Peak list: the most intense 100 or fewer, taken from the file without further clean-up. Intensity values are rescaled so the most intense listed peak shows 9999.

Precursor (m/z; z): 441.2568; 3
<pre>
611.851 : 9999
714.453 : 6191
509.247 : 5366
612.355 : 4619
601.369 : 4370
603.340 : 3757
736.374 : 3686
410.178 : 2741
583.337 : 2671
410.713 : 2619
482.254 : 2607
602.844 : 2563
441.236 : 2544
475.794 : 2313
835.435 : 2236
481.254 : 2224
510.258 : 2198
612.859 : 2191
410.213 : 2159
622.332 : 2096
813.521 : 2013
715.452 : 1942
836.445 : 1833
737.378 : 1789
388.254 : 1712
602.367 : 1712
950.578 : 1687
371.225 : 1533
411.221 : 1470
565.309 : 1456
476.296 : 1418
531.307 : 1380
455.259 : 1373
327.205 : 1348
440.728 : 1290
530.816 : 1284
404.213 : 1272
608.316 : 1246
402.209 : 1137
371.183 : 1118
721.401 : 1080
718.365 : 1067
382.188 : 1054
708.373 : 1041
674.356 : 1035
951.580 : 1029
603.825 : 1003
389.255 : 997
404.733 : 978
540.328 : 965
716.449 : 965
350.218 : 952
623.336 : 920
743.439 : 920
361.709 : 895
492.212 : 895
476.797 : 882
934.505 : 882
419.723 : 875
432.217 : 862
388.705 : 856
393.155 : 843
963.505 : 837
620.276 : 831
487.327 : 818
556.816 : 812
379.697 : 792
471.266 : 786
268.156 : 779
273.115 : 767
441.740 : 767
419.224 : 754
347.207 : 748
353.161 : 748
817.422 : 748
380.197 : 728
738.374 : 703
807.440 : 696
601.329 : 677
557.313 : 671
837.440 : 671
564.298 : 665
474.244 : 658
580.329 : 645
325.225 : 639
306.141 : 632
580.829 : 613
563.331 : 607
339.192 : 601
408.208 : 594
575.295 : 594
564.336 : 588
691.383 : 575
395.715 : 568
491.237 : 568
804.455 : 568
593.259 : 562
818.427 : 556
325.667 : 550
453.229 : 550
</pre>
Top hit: VGSQHVINVQLK - 0.99
Precursor mass error: -2.1 ppm | Backbone bonds with an ion: 8 of 11 | Precursor neutral mass: 1320.749 Da | Stretches of unproven order: S3-Q4, Q10-K12
Matched peaks: y3 388.254, y4 487.327, y5 601.369, y6 714.453, y7 813.521, y8 950.578, y8++ 475.794, y10++ 583.337, y11++ 611.851, b5 509.247, b6 608.316, b7 721.401, b8 835.435, b9 934.505, y3-NH3 371.225, y9-NH3++ 531.307, y11-H2O++ 602.844, y11-NH3++ 603.340, b5-H2O 491.237, b8-H2O 817.422, a5 481.254, int VIN 327.205, int HVI 350.218, int GSQH 410.178, int INVQ 455.259, y3 isotope 389.255, y8++ isotope 476.296, y8++ 2nd isotope 476.797, y5 isotope 602.367, y11++ isotope 612.355, y11++ 2nd isotope 612.859, y6 isotope 715.452, y6 2nd isotope 716.449, b8-H2O isotope 818.427, b8 isotope 836.445, y8 isotope 951.580

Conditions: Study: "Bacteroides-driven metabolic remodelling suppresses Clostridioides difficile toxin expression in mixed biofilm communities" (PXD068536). Sample: Phocaeicola dorei CL02T00C15. Recorded for this sample: strain: CL02T00C15; medium: SAB+ broth. The peptides result from digestion with trypsin. The measurements were made on timsTOF Pro.